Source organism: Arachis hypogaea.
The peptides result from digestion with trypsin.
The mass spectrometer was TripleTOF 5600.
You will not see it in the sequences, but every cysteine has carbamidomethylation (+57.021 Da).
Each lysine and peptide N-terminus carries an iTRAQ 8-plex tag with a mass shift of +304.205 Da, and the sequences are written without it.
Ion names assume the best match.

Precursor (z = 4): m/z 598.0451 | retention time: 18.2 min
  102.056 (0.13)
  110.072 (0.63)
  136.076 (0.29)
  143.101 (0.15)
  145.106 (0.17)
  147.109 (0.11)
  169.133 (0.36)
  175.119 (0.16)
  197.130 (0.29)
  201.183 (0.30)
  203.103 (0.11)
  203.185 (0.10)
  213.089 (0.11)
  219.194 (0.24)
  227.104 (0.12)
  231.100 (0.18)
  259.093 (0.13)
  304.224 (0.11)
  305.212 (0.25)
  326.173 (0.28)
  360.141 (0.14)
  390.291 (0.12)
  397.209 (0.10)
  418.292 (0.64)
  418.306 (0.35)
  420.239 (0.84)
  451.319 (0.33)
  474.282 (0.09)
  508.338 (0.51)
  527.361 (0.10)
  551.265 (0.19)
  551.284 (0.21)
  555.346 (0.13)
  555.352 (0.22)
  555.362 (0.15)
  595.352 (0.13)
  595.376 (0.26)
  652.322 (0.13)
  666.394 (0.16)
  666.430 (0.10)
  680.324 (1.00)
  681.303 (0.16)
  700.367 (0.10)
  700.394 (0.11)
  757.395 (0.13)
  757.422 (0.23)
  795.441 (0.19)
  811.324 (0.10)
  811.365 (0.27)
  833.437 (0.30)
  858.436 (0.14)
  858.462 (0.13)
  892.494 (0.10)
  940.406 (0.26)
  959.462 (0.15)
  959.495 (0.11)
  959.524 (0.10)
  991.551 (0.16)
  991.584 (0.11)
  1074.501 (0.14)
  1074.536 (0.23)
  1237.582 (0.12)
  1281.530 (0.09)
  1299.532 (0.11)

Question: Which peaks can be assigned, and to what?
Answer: 451.319 y1 | 508.338 y2 | 595.376 y3 | 795.441 y5 | 991.584 y7 | 420.239 b1 | 551.284 b2 | 680.324 b3 | 811.365 b4 | 940.406 b5 | 1299.532 b8 | 1281.530 b8-H2O | 652.322 a3 | 326.173 internal EVP | 360.141 internal ETE | 397.209 internal PVEA | 102.056 imm. E | 305.212 whole tag

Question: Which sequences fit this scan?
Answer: DMEMETEEVPVEASGK
Probability correct: 0.99
Not ruled out: nothing close
Probably co-isolated: IHYDTTGPEIWR (3+), giving 175.119 y1 | 474.282 y3 | 757.395 y6 | 959.495 y8 | 1237.582 y10